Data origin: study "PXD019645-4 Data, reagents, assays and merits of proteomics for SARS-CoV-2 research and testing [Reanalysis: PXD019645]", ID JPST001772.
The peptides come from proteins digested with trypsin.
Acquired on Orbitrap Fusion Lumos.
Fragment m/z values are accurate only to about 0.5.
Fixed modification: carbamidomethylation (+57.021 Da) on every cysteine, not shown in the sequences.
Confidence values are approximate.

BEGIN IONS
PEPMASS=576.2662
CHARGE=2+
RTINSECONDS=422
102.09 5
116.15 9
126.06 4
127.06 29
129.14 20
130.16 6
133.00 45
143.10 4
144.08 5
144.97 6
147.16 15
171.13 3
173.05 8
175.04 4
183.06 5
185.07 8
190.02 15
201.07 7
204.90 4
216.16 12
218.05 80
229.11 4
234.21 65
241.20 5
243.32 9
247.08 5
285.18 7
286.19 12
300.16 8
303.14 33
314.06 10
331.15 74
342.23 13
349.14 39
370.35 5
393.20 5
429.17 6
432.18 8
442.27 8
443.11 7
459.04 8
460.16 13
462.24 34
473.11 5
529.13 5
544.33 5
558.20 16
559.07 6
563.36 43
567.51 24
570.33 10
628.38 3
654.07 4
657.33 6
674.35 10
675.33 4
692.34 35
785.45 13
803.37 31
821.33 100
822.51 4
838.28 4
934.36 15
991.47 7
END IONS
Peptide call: CGIEETLDSK, 0.99
Modifications: only the fixed ones; Elemental formula: C46H78N12O20S; Theoretical neutral mass: 1150.5176 Da; Mass error: +0.2 ppm; Intensity explained: 72%; Backbone bonds with an ion: 9 of 9; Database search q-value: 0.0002; Neutral mass: 1150.518 Da; Residues whose order the peaks leave open: none
Matched peaks: 129.14 [y(1)-H2O], 133.00 [a(1)], 147.16 [y(1)], 190.02 [a(2)], 201.07 [b(2)-NH3], 216.16 [y(2)-H2O], 218.05 [b(2)], 234.21 [y(2)], 303.14 [a(3)], 331.15 [b(3)], 349.14 [y(3)], 432.18 [a(4)], 442.27 [b(4)-H2O], 460.16 [b(4)], 462.24 [y(4)], 563.36 [y(5)], 567.51 [prec-H2O²⁺], 674.35 [y(6)-H2O], 692.34 [y(6)], 803.37 [b(7)], 821.33 [y(7)], 822.51 [y(7)+i], 934.36 [y(8)], 991.47 [y(9)]